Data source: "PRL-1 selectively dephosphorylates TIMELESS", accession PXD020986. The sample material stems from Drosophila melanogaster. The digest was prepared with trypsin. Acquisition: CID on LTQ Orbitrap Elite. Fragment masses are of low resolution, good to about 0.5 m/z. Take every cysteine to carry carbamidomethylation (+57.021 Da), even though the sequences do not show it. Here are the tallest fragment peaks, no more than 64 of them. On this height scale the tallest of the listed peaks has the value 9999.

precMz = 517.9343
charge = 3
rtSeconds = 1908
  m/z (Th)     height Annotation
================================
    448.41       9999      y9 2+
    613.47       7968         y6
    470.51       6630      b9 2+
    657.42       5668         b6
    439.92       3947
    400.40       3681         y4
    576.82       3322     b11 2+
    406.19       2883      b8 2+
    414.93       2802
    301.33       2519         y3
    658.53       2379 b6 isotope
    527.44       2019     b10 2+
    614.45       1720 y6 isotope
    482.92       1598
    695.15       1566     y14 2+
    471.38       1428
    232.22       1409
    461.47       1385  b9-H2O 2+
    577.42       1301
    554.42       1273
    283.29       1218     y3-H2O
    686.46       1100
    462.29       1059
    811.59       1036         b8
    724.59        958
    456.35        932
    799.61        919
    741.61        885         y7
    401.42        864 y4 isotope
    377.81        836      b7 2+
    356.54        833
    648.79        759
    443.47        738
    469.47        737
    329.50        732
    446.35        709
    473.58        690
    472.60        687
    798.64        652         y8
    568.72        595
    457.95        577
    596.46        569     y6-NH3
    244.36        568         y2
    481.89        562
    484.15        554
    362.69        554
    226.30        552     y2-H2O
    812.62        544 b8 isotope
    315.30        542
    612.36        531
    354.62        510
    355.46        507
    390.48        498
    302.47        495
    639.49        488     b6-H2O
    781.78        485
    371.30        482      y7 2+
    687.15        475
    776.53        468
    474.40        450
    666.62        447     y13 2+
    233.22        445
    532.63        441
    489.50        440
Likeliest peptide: YGLHGEPGQNVVGPK
Posterior probability: 99%
Alternative assignments: none close
Modifications: none | Chemical formula: C69H106N20O21 | Calculated mass: 1550.7841 Da | Explained intensity: 64% | Backbone bonds with an ion: 10 of 14 | Precursor neutral mass: 1550.781 Da